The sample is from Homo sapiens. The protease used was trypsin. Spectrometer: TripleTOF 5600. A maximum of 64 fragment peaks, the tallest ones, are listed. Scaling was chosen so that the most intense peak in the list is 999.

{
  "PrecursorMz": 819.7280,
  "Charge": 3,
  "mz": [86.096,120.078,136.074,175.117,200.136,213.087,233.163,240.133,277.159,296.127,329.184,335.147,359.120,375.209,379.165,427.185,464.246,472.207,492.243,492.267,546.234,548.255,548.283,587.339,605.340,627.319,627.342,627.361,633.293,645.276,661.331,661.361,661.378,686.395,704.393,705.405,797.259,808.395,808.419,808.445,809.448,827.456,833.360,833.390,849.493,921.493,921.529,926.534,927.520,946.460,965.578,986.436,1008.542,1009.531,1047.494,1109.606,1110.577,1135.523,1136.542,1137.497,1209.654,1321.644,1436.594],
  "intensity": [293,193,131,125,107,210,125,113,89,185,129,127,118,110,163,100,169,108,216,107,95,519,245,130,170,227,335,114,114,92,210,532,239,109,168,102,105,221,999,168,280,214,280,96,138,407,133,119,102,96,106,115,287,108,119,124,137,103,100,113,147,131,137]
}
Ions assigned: {"y1 +R": 175.117, "y2 +C(cam)": 335.147, "y4 +NV": 548.255, "y6 +FI": 808.419, "y7 +L": 921.493, "y8 +S": 1008.542, "y11 +PDT": 1321.644, "y11 2+": 661.331, "b4": 329.184, "b5 +Y": 492.243, "b6 +L": 605.340, "b7 +V": 704.393, "b3-H2O": 240.133, "b7-H2O": 686.395, "a5": 464.246, "imm(L/I)": 86.096, "imm(Y)": 136.074}
Peptide: LSGAYLVDDSDPDTSLFINVC(cam)R
Estimated confidence: 0.99
Molecular formula: C106H165N27O38S; Precursor mass error: +3.7 ppm; Intensity explained: 38%; Backbone bonds with an ion: 11 of 21; Organism: Homo sapiens; Measured neutral mass: 2456.162 Da; Order not shown by the fragments: L1-A4, D8-D11, P12-T14, F17-I18, N19-V20